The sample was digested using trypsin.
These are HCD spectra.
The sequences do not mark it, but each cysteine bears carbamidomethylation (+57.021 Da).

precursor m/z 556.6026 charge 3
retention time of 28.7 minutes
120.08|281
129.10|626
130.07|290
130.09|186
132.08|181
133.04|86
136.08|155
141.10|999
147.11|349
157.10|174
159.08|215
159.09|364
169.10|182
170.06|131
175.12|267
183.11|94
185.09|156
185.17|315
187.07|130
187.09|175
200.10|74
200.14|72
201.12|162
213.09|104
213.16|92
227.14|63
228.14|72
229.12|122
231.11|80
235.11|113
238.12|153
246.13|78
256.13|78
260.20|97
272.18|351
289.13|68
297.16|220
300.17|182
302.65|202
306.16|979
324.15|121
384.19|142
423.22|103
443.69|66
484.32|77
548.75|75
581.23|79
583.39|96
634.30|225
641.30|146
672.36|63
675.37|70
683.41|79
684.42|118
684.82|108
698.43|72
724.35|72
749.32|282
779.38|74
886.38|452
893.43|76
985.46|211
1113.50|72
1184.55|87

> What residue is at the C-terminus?
Arginine, symbol R.

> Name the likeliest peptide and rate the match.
{"LWSPAQVHDVNDMR": 0.99}

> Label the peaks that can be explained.
- imm W, 159.09
- y1, 175.12
- internal SPA-H2O, 238.12
- internal SPA, 256.13
- a2, 272.18
- y2-NH3, 289.13
- internal PAQ, 297.16
- b2, 300.17
- y2, 306.16
- internal SPAQ, 384.19
- y7^2, 443.69
- y9-NH3^2, 548.75
- y5, 634.30
- y11^2, 641.30
- y12^2, 684.82
- y6, 749.32
- y7, 886.38
- y8, 985.46
- y9, 1113.50
- y10, 1184.55